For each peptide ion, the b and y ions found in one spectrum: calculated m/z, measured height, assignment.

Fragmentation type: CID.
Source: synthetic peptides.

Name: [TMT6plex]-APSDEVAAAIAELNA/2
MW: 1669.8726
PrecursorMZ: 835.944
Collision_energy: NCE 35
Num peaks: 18
301.2073 94 b1
317.1819 94 y3
446.2245 62 y4
485.2921 500 b3
517.2617 250 y5
600.3190 156 b4
630.3457 250 y6
701.3828 250 y7
729.3616 187 b5
772.4199 156 y8
828.4301 187 b6
899.4672 219 b7
970.5043 500 b8
1041.5414 937 b9
1154.6255 999 b10
1225.6626 219 b11
1354.7052 156 b12
1370.6798 31 y14

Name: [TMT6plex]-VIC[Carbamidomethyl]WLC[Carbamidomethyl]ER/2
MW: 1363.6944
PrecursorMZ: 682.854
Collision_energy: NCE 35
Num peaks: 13
304.1616 50 y2
329.2386 539 b1
442.3227 290 b2
464.1922 100 y3
577.2762 130 y4
602.3533 340 b3
763.3556 220 y5
788.4327 490 b4
901.5167 599 b5
923.3862 589 y6
1036.4703 999 y7
1061.5474 190 b6
1190.5900 330 b7

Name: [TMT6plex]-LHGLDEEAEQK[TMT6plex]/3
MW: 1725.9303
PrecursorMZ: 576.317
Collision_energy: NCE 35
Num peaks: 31
240.6602 20 b2++
252.6708 20 y2++
317.1921 10 y3++
325.7130 20 b4++
343.2543 20 b1
352.7107 30 y4++
376.2757 470 y1
383.2265 170 b5++
417.2319 20 y5++
447.7478 220 b6++
480.3132 50 b2
481.7532 30 y6++
504.3343 500 y2
512.2690 829 b7++
537.3347 20 b3
539.2667 60 y7++
547.7876 999 b8++
612.3089 959 b9++
624.3195 10 y9++
633.3769 330 y3
650.4187 50 b4
676.3382 639 b10++
704.4140 220 y4
765.4457 50 b5
833.4566 40 y5
894.4882 30 b6
962.4992 20 y6
1023.5308 60 b7
1077.5261 10 y7
1094.5680 40 b8
1223.6106 10 b9

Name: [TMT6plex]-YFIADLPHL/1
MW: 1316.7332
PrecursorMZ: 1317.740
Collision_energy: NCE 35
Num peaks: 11
393.2336 20 b1
540.3019 60 b2
653.3860 80 b3
665.3617 10 y6
724.4232 80 b4
778.4457 10 y7
839.4501 999 b5
925.5142 30 y8
952.5341 759 b6
1049.5869 40 b7
1186.6458 150 b8

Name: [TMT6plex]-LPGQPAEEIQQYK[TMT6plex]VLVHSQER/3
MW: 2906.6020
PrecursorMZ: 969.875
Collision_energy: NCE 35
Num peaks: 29
343.2543 100 b1
497.3285 10 b3
519.2521 20 y4
625.3871 50 b4
656.3110 60 y5
662.8986 20 y9++
744.4302 10 y10++
755.3795 40 y6
793.4769 10 b6
808.4595 30 y11++
868.4636 50 y7
872.4888 40 y12++
922.5195 30 b7
929.0308 100 y13++
971.0460 10 b13++
1020.5801 40 b14++
1051.5621 20 b8
1058.0735 20 y15++
1077.1222 60 b15++
1126.6564 110 b16++
1142.1184 200 y17++
1164.6462 10 b9
1195.1858 30 b17++
1206.1477 20 y18++
1234.6584 20 y19++
1283.1848 999 y20++
1292.7048 10 b10
1324.7898 20 y9
1367.2524 110 b20++

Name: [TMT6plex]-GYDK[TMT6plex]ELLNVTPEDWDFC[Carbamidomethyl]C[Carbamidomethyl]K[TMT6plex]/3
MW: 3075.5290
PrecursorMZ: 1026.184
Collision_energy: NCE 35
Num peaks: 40
376.2757 30 y1
422.2064 10 y4++
450.2550 10 b2
461.7736 10 b4++
526.2949 140 b5++
536.3064 50 y2
565.2819 210 b3
582.8369 120 b6++
639.3789 180 b7++
696.3370 999 y3
743.3206 90 y9++
745.9346 619 b9++
793.8445 60 y10++
796.4584 749 b10++
843.4055 320 y4
844.9848 40 b11++
900.4001 20 y12++
909.5061 90 b12++
922.5399 20 b4
956.9422 10 y13++
958.4324 240 y5
967.0196 490 b13++
1051.5824 40 b5
1060.0592 50 b14++
1117.5728 230 b15++
1144.5117 310 y6
1164.6665 40 b6
1191.1069 60 b16++
1256.6344 200 y16++
1259.5387 120 y7
1271.1222 10 b17++
1277.7506 70 b7
1388.5813 40 y8
1391.7935 60 b8
1485.6340 549 y9
1490.8619 70 b9
1586.6816 140 y10
1591.9095 100 b10
1685.7501 20 y11
1799.7930 30 y12

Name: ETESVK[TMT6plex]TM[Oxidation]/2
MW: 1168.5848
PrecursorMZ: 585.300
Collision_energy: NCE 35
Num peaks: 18
166.0532 40 y1
231.0975 40 b2
267.1009 340 y2
360.1401 70 b3
362.2173 40 y4++
405.7333 180 y5++
447.1722 70 b4
452.2529 80 b6++
470.2546 240 y6++
502.7767 669 b7++
520.7784 260 y7++
546.2406 190 b5
624.3588 999 y3
723.4272 140 y4
810.4592 210 y5
903.4985 340 b6
939.5018 40 y6
1004.5461 240 b7